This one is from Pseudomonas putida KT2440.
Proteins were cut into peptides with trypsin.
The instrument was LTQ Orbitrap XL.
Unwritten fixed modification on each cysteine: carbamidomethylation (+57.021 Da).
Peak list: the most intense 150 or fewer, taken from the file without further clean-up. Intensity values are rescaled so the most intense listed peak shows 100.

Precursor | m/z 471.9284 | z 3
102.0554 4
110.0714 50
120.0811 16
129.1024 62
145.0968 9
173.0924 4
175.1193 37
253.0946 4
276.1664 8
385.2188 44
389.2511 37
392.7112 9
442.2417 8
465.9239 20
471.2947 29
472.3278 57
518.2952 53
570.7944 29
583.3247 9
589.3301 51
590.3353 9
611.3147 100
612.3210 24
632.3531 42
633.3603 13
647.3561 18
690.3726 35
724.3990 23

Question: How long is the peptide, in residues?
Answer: A total of 12 residues.

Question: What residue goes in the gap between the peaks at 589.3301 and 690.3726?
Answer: The residue mass of threonine (T) is 101.0477, which matches the gap of 101.0425.

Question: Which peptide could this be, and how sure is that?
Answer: RVEPELTAELTR
Estimated probability: 99%

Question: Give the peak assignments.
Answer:
y1	175.1193
y2	276.1664
y3	389.2511
y4	518.2952
y5	589.3301
y6	690.3726
b3	385.2188
b5	611.3147
b6	724.3990
y10-H2O^2	570.7944
b2-NH3^2	120.0811
prec-H2O^3	465.9239
int TA-CO	145.0968
int TA	173.0924
Imm-E	102.0554
y5 iso1	590.3353
b5 iso1	612.3210

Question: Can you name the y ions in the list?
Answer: y1, y2, y3, y4, y5 and y6.